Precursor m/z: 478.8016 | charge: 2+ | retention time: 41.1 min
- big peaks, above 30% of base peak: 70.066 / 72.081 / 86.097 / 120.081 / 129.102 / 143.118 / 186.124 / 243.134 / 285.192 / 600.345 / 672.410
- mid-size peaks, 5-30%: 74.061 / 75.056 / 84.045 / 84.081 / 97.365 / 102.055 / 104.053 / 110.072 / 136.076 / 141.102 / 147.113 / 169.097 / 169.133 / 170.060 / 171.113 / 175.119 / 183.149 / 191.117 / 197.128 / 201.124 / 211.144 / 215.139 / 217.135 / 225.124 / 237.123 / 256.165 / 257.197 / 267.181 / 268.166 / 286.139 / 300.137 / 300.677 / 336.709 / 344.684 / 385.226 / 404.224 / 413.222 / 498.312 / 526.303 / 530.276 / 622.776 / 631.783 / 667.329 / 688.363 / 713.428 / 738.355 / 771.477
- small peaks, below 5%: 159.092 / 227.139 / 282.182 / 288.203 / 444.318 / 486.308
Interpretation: GKVPMALLK
Confidence in the match: secure, 98%
Modifications: none
Theoretical neutral mass: 955.5889 Da
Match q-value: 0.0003
From protein: Trigger factor (tig, A1B0F4)
Position in protein: 47-55
Protein's organism: Paracoccus denitrificans
Measured neutral mass: 955.589 Da
Residues whose order the peaks leave open: G1-K2, P4-M5, A6-L8
Fragment assignments: 147.113: y1, 444.318: y4, 672.410: y6, 336.709: y6^2, 771.477: y7, 186.124: b2, 285.192: b3, 129.102: y1-H2O, 169.097: b2-NH3, 267.181: b3-H2O, 268.166: b3-NH3, 257.197: a3, 169.133: internal VP-CO, 197.128: internal VP, 300.137: internal PMA, 413.222: internal PMAL, 526.303: internal PMALL, 70.066: immonium P, 72.081: immonium V, 84.081: immonium K-NH3, 86.097: immonium L/I, 104.053: immonium M

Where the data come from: Derived from Paracoccus denitrificans SD1. Experimental condition: material: cells. The enzyme used for digestion was trypsin. For these measurements the instrument was Orbitrap Exploris 480 and fragmentation was done by HCD.